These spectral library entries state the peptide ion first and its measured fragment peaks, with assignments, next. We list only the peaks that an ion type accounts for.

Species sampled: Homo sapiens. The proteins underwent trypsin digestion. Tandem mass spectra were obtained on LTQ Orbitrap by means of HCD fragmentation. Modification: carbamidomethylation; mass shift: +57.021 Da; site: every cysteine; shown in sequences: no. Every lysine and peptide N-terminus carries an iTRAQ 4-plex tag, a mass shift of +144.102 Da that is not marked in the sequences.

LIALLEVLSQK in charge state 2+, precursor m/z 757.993
[
| 157.133 | 3.5 | internal IA-28,
| 185.127 | 5.0 | internal IA,
| 230.202 | 12.7 | a1,
| 243.133 | 3.9 | internal LE,
| 258.196 | 21.1 | b1,
| 291.217 | 40.6 | y1,
| 343.285 | 5.2 | a2,
| 371.279 | 39.6 | b2,
| 401.266 | 18.4 | y2-18,
| 402.248 | 33.8 | y2-17,
| 414.322 | 9.3 | a3,
| 419.275 | 11.2 | y2,
| 442.316 | 100.0 | b3,
| 488.298 | 5.2 | y3-18,
| 506.307 | 75.4 | y3,
| 527.405 | 9.3 | a4,
| 555.401 | 20.9 | b4,
| 619.391 | 39.7 | y4,
| 668.486 | 8.6 | b5,
| 718.461 | 17.8 | y5,
| 769.535 | 3.0 | a6,
| 797.525 | 13.8 | b6,
| 829.490 | 3.4 | y6-18,
| 847.501 | 7.4 | y6,
| 960.580 | 7.7 | y7
]
ID confidence: confident, 99%

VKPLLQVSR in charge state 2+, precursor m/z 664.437
[
| 112.086 | 8.4 | imm(R-17),
| 145.108 | 28.9 | intact tag,
| 158.092 | 14.1 | y1-17,
| 175.119 | 21.0 | y1,
| 183.149 | 6.4 | internal PL-28,
| 211.143 | 7.8 | internal PL,
| 244.178 | 4.0 | b1,
| 262.151 | 4.6 | y2,
| 361.220 | 8.1 | y3,
| 363.761 | 14.6 | b4^2+,
| 370.256 | 3.9 | internal KP,
| 420.302 | 14.8 | b5^2+,
| 452.285 | 4.7 | internal PLLQ,
| 484.331 | 43.5 | b6^2+,
| 488.380 | 22.8 | a2,
| 489.279 | 13.5 | y4,
| 516.374 | 64.1 | b2,
| 533.864 | 5.2 | b7^2+,
| 542.851 | 32.6 | y8^2+,
| 551.354 | 4.1 | internal PLLQV,
| 602.364 | 6.7 | y5,
| 655.433 | 20.9 | precursor-18^2+,
| 655.932 | 24.5 | precursor-18^2+ iso1,
| 715.446 | 5.7 | y6,
| 726.510 | 15.6 | b4,
| 795.471 | 4.1 | y7-17,
| 812.497 | 100.0 | y7,
| 839.596 | 10.6 | b5,
| 967.657 | 4.3 | b6,
| 1084.694 | 7.2 | y8
]
ID confidence: confident, 99%

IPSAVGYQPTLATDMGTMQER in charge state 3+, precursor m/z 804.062
[
| 136.076 | 99.5 | imm(Y),
| 145.108 | 26.3 | intact tag,
| 159.076 | 5.8 | internal SA,
| 167.081 | 24.5 | internal PS-18,
| 171.112 | 5.8 | internal AV,
| 175.119 | 10.0 | y1,
| 181.097 | 38.6 | internal PT-18,
| 185.092 | 8.6 | internal PS,
| 199.107 | 5.7 | internal PT,
| 230.199 | 9.3 | a1,
| 238.118 | 15.5 | internal PSA-18,
| 256.129 | 12.0 | internal PSA,
| 258.194 | 28.6 | b1,
| 292.130 | 11.0 | internal YQ,
| 304.161 | 5.1 | y2,
| 412.219 | 6.5 | internal PSAVG,
| 424.269 | 15.4 | b3-18,
| 432.220 | 12.6 | y3,
| 442.279 | 15.1 | b3,
| 495.305 | 31.0 | b4-18,
| 513.316 | 29.7 | b4,
| 563.257 | 12.3 | y4,
| 575.280 | 7.1 | internal PSAVGY,
| 599.302 | 5.3 | internal PTLATD,
| 612.384 | 39.9 | b5,
| 664.307 | 11.8 | y5,
| 669.406 | 100.0 | b6,
| 721.329 | 45.3 | y6,
| 832.470 | 10.1 | b7,
| 852.369 | 14.6 | y7,
| 960.525 | 8.3 | b8
]
ID confidence: probable, 90%

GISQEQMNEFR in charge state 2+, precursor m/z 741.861
[
| 112.087 | 8.8 | imm(R-17),
| 120.081 | 38.3 | imm(F),
| 158.092 | 22.9 | y1-17,
| 175.119 | 26.1 | y1,
| 216.098 | 5.8 | internal SQ,
| 287.223 | 45.9 | a2,
| 304.177 | 6.2 | y2-18,
| 305.161 | 22.4 | y2-17,
| 315.218 | 29.4 | b2,
| 322.188 | 100.0 | y2,
| 374.255 | 22.7 | a3,
| 384.240 | 84.3 | b3-18,
| 402.250 | 24.1 | b3,
| 433.220 | 6.2 | y3-18,
| 451.229 | 8.7 | y3,
| 502.315 | 13.8 | a4,
| 512.298 | 32.8 | b4-18,
| 530.308 | 47.1 | b4,
| 548.246 | 10.6 | y4-17,
| 565.274 | 20.4 | y4,
| 631.356 | 10.2 | a5,
| 659.351 | 55.8 | b5,
| 696.314 | 27.2 | y5,
| 732.856 | 17.9 | precursor-18^2+,
| 733.350 | 45.2 | precursor-17^2+,
| 787.411 | 26.8 | b6,
| 807.352 | 5.2 | y6-17,
| 824.372 | 21.7 | y6,
| 953.415 | 9.1 | y7
]
ID confidence: confident, 99%